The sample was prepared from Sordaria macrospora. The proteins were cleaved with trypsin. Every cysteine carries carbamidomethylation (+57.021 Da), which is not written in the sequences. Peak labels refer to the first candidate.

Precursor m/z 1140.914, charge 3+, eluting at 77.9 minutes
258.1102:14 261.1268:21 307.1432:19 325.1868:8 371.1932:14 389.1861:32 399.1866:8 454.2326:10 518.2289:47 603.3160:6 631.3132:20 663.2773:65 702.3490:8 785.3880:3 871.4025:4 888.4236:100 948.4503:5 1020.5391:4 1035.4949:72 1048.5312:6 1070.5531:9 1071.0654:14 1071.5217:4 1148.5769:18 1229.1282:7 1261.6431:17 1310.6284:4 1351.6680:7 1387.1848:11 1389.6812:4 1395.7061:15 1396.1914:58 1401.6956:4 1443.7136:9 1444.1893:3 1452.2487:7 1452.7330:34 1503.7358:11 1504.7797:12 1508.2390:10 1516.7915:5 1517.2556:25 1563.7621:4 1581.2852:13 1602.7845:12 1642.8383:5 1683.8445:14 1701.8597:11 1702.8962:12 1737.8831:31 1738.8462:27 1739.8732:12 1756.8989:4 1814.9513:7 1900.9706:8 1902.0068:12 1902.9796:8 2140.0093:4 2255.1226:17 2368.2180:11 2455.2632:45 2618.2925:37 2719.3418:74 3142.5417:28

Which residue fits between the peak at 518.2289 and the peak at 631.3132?
The gap comes to 113.0843. The residue that fits is leucine or isoleucine (L/I), residue mass 113.0841.

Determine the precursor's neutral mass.
Take the m/z, subtract 1.00728, multiply what remains by 3, and you get 3419.720 Da.

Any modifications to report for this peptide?
Yes (oxidation on M1).

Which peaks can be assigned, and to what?
| m/z | ion |
|---|---|
| 307.1432 | y_2 |
| 663.2773 | y_6 |
| 888.4236 | y_8 |
| 1035.4949 | y_9 |
| 1148.5769 | y_10 |
| 1261.6431 | y_11 |
| 1503.7358 | y_13 |
| 1814.9513 | y_16 |
| 1902.0068 | y_17 |
| 1070.5531 | y_19^2+ |
| 2255.1226 | y_20 |
| 2368.2180 | y_21 |
| 2455.2632 | y_22 |
| 2618.2925 | y_23 |
| 2719.3418 | y_24 |
| 1395.7061 | y_25^2+ |
| 1452.2487 | y_26^2+ |
| 1516.7915 | y_27^2+ |
| 261.1268 | b_2 |
| 389.1861 | b_3 |
| 518.2289 | b_4 |
| 631.3132 | b_5 |
| 702.3490 | b_6 |
| 871.4025 | y_8-NH3 |
| 1351.6680 | y_24-NH3^2+ |
| 1387.1848 | y_25-NH3^2+ |
| 1443.7136 | y_26-NH3^2+ |
| 1508.2390 | y_27-NH3^2+ |
| 3142.5417 | y_28-H2O |
| 325.1868 | b_3-CH4SO |
| 454.2326 | b_4-CH4SO |
| 785.3880 | b_7-H2O |
| 948.4503 | b_8-H2O |
| 1071.5217 | b_19-H2O^2+ |
| 603.3160 | a_5 |
| 258.1102 | internal QE |
| 371.1932 | internal IQE |

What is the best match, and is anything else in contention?
M[Oxidation]IQELATYSIDTHSIVVNQLLFPKPGSDCK
ID confidence: secure, 99%
Other candidates: none